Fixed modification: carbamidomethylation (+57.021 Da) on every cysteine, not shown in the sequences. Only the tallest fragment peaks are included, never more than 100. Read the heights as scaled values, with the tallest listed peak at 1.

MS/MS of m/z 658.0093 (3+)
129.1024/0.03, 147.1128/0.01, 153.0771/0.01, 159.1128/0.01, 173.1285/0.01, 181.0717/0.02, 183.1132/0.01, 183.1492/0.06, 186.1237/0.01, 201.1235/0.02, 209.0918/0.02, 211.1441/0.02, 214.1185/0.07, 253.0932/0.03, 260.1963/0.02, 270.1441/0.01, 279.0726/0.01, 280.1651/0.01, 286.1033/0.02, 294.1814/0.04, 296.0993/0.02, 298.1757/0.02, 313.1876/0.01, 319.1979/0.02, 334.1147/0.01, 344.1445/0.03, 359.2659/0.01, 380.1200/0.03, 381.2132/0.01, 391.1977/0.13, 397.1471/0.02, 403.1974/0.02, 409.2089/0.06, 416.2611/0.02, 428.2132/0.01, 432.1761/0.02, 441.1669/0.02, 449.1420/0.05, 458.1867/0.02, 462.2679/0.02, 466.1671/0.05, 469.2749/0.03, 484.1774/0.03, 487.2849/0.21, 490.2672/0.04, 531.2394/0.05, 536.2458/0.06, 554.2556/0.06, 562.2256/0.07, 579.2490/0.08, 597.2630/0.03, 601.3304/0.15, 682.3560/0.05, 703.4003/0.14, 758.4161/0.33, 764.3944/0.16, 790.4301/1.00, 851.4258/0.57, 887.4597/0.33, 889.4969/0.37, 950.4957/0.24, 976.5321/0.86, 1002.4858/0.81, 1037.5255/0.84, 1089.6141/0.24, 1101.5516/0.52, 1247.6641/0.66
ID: [Carbamyl]-HDTSLKPISVSYNPATAK
Match confidence: 0.90
Mods: carbamylation on the N-terminus
Elemental formula: C86H138N24O29
Calculated monoisotopic mass: 1971.0062 Da
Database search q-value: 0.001
Protein match: Carbonic anhydrase 1 (CA1, P00915)
Location: 41-58
Taxon: Homo sapiens
Order taken from the database: P7-I8, P14-A15, T16-A17
Peak annotations:
- 129.1024: y1-H2O
- 147.1128: y1
- 153.0771: a1
- 181.0717: b1
- 201.1235: y2-NH3
- 270.1441: int. PAT
- 280.1651: int. PIS-H2O
- 296.0993: b2
- 298.1757: int. PIS
- 319.1979: y3
- 397.1471: b3
- 403.1974: b7-NH3²⁺
- 466.1671: b4-H2O
- 469.2749: y5-H2O
- 484.1774: b4
- 487.2849: y5
- 579.2490: b5-H2O
- 597.2630: b5
- 601.3304: y6
- 764.3944: y7
- 851.4258: y8
- 950.4957: y9
- 1037.5255: y10
- 1247.6641: y12

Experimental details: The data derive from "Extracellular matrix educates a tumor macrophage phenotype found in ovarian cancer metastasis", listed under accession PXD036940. Organism of origin: Homo sapiens. Recorded for this sample: clinical group: ovarian cancer metastasis; extract: ECM enrichment, urea solubilization, trypsin digest. Digested with trypsin. Instrument: Q Exactive.